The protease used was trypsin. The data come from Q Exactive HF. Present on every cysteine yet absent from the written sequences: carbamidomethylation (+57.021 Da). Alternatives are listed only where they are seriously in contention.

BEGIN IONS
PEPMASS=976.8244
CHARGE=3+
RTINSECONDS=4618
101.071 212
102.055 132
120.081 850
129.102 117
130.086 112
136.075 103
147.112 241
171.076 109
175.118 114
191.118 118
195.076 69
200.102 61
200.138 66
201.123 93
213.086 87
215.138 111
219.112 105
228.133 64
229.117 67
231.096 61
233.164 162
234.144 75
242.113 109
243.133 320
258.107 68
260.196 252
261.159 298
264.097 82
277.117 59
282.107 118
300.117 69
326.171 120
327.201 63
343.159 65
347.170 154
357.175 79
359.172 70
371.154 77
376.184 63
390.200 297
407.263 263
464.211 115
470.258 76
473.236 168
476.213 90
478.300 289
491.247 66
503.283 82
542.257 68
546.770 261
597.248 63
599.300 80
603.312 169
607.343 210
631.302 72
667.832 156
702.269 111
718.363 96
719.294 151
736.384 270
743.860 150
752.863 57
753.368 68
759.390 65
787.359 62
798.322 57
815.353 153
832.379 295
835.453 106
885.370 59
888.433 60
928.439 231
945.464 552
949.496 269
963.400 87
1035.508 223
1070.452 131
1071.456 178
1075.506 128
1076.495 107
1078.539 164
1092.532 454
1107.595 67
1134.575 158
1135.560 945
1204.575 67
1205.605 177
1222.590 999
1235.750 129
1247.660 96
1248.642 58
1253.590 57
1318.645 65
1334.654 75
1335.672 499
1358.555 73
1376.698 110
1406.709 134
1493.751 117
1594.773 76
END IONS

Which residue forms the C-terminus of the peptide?
K = lysine.

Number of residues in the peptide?
It has 26 residues.

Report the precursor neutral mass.
2927.451 Da; that is (m/z − 1.00728) times 3.

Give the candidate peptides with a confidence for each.
1. FAQENELIFLETSALSGENVEEAFLK (99%)

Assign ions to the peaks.
101.071	imm Q
102.055	imm E
120.081	imm F
129.102	y1-18
130.086	y1-17
147.112	y1
191.118	a2
200.102	int. AQ
201.123	int. LS
213.086	int. ET-18
215.138	int. EL-28
219.112	b2
229.117	int. VE
231.096	int. ET
233.164	int. IF-28
243.133	int. EL
258.107	int. QE
260.196	y2
261.159	int. IF
343.159	int. ENV
347.170	b3
357.175	int. NEL
390.200	int. FLE
407.263	y3
470.258	int. NELI
476.213	b4
478.300	y4
491.247	int. FLET
503.283	int. ELIF
607.343	y5
702.269	b6-17
719.294	b6
736.384	y6
815.353	b7-17
832.379	b7
835.453	y7
928.439	b8-17
945.464	b8
949.496	y8
1075.506	b9-17
1078.539	y9
1092.532	b9
1135.560	y10
1204.575	y11-18
1205.605	b10
1222.590	y11
1318.645	y12-17
1334.654	b11
1335.672	y12
1406.709	y13
1493.751	y14